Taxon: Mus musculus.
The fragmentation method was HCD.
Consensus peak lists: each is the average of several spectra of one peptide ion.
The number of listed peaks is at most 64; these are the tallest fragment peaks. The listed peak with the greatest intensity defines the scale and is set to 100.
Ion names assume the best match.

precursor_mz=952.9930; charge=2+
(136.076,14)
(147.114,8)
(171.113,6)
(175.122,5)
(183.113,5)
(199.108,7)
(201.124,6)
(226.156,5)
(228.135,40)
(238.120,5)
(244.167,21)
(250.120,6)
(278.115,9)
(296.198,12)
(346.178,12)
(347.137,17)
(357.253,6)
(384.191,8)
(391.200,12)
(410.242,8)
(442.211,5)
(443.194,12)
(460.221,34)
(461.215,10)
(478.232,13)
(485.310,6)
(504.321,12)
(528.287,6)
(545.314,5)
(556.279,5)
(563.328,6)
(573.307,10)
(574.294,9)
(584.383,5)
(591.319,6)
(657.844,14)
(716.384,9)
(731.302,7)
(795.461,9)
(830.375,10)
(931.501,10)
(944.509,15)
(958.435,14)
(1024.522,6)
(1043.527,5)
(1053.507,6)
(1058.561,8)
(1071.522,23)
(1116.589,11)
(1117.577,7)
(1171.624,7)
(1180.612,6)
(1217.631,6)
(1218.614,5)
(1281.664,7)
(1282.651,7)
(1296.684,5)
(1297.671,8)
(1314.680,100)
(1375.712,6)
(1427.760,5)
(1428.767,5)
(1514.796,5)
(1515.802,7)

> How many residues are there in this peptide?
Residue count: 17.

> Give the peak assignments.
147.11 is y1; 244.17 is y2; 357.25 is y3; 485.31 is y4; 584.38 is y5; 931.50 is y8; 1116.59 is y10; 1217.63 is y11; 1314.68 is y12; 657.84 is y12(2+); 1427.76 is y13; 1514.80 is y14; 228.14 is b2; 391.20 is b3; 478.23 is b4; 591.32 is b5; 226.16 is y2-18; 1296.68 is y12-18; 1297.67 is y12-17; 460.22 is b4-18; 573.31 is b5-18; 574.29 is b5-17; 1043.53 is b10-18; 563.33 is a5; 171.11 is internal PT-28; 183.11 is internal SL-18; 199.11 is internal PT; 201.12 is internal SL; 250.12 is internal NY-28; 278.12 is internal NY; 347.14 is internal QSM; 384.19 is internal PTGQ; 136.08 is immonium Y; 1117.58 is y10 13C; 1218.61 is y11 13C; 1428.77 is y13 13C; 1515.80 is y14 13C

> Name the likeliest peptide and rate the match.
LNYSLPTGQSMEVQLPK [almost certain, 99%]

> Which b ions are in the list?
b2, b3, b4 and b5.

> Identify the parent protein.
Tenascin (Tnc, Q80YX1), residues 1017 to 1033.